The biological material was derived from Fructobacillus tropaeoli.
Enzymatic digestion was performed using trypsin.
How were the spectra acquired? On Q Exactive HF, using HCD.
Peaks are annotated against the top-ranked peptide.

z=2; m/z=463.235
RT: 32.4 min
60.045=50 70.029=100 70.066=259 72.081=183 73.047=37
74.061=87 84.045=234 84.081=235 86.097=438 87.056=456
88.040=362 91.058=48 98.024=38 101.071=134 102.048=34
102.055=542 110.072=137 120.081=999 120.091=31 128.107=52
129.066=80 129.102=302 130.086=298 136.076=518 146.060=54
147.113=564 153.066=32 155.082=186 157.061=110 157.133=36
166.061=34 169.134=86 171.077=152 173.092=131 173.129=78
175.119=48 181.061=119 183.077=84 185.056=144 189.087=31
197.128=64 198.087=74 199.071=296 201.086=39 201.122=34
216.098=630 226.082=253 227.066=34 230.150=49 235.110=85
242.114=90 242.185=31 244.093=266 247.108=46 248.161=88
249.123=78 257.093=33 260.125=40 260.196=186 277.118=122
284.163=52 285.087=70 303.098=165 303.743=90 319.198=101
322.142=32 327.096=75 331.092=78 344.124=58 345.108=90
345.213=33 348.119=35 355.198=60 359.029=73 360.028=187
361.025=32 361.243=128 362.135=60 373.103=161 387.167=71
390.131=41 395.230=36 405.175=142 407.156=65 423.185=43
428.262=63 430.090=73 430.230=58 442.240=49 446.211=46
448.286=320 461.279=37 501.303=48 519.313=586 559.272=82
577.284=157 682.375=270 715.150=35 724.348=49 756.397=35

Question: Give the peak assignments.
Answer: 60.045 = imm. S | 74.061 = imm. T | 84.045 = imm. E-H2O | 84.081 = imm. K-NH3 | 86.097 = imm. L/I | 87.056 = a1 | 102.055 = imm. E | 129.102 = y1-H2O | 130.086 = y1-NH3 | 136.076 = imm. Y | 147.113 = y1 | 216.098 = a2 | 226.082 = b2-H2O | 227.066 = b2-NH3 | 242.114 = int(AST-H2O) | 242.185 = y2-H2O | 244.093 = b2 | 260.125 = int(AST) | 260.196 = y2 | 322.142 = int(YAS) | 361.243 = y3 | 390.131 = b3-NH3 | 407.156 = b3 | 423.185 = int(YAST) | 501.303 = y5-H2O | 519.313 = y5 | 682.375 = y6

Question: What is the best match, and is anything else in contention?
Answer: NEYASTIK [99%]

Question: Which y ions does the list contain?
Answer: y1, y2, y3, y5 and y6.

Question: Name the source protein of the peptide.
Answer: Valine--tRNA ligase (valS, A0A3F3GZL7), residues 128 to 135.

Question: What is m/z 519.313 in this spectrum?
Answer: m/z 519.313: y5, the last 5 residues (ASTIK), charge 1+.

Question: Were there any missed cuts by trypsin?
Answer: No, none.